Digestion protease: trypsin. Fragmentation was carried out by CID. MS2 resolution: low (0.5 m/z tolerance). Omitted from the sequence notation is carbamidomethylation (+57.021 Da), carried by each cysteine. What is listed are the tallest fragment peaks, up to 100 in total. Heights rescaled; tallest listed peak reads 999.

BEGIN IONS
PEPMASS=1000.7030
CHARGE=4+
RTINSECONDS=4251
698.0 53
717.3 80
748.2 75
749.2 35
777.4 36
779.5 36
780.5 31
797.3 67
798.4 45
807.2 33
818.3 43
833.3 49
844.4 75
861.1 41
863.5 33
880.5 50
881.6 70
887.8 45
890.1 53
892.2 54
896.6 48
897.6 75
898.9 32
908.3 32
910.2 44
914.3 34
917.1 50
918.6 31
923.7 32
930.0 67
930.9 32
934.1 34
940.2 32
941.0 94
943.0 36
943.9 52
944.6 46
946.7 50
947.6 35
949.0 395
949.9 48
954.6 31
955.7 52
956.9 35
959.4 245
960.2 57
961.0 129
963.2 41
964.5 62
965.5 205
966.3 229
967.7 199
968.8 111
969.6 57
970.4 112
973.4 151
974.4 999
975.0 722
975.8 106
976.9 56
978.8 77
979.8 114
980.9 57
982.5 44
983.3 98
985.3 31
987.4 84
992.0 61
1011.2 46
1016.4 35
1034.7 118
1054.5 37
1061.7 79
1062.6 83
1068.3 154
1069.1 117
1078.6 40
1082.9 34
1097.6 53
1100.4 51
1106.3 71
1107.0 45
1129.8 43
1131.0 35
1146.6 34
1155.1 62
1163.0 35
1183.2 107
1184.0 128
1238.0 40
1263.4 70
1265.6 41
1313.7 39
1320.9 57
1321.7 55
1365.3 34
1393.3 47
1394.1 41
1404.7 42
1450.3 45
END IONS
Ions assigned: y22^2 = 1183.2, y29^3 = 1034.7, y30^3 +T = 1068.3, y9-18 = 987.4
Peptide: EVVKEVITSDDGSDCGDATELDISHSFSGSLDELSER as its M+1 isotope
Estimated confidence: likely
Precursor neutral mass: 3998.783 Da (M+1 peak)